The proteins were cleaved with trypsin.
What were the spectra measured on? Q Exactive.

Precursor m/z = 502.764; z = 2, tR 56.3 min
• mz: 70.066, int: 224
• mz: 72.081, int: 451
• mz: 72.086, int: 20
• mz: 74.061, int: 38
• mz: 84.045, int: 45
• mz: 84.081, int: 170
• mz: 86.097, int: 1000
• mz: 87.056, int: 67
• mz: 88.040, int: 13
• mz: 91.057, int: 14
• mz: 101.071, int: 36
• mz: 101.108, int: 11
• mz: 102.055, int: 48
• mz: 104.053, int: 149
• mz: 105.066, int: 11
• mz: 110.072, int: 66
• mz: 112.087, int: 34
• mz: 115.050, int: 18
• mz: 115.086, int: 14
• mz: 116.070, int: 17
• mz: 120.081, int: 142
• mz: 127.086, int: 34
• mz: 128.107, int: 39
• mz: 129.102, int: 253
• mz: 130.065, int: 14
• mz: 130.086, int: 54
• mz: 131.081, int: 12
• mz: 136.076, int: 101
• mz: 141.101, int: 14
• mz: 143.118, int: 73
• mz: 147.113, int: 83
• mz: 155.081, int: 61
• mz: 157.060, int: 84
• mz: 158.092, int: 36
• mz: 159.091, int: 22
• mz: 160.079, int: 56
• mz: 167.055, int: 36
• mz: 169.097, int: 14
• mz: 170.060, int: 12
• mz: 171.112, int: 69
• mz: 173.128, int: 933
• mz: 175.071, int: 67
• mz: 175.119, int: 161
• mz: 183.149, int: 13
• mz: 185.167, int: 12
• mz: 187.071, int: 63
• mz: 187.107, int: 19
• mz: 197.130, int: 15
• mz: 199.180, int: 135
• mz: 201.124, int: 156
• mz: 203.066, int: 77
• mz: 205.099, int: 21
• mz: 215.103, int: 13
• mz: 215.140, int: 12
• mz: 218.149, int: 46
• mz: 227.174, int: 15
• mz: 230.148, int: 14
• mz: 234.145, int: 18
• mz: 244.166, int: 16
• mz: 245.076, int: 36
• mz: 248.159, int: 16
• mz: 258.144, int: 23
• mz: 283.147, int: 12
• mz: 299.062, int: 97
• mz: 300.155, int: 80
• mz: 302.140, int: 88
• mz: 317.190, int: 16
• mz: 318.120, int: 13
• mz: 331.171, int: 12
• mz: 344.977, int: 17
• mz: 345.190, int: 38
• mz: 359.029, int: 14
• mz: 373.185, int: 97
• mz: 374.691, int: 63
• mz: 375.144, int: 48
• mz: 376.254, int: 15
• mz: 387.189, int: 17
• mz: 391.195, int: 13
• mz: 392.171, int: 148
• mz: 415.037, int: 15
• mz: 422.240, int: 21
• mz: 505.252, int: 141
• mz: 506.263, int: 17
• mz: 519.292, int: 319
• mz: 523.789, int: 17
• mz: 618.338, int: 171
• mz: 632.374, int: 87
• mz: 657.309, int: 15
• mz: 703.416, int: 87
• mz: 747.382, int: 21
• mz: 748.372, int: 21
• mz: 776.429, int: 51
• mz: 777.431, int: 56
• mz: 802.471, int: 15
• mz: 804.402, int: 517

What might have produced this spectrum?
SIGELLGC(+57.02)R
Match confidence: 99%
Lower-ranked matches: none found

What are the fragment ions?
84.045,immonium E-H2O
86.097,immonium L/I
102.055,immonium E
112.087,immonium R-NH3
143.118,internal IG-CO
158.092,y1-NH3
171.112,internal IG
173.128,a2
175.119,y1
187.071,internal GE
199.180,internal LL-CO
201.124,b2
227.174,internal LL
230.148,a3
258.144,b3
300.155,internal IGE
318.120,y2-NH3
375.144,y3-NH3
387.189,b4
392.171,y3
505.252,y4
618.338,y5
747.382,y6
804.402,y7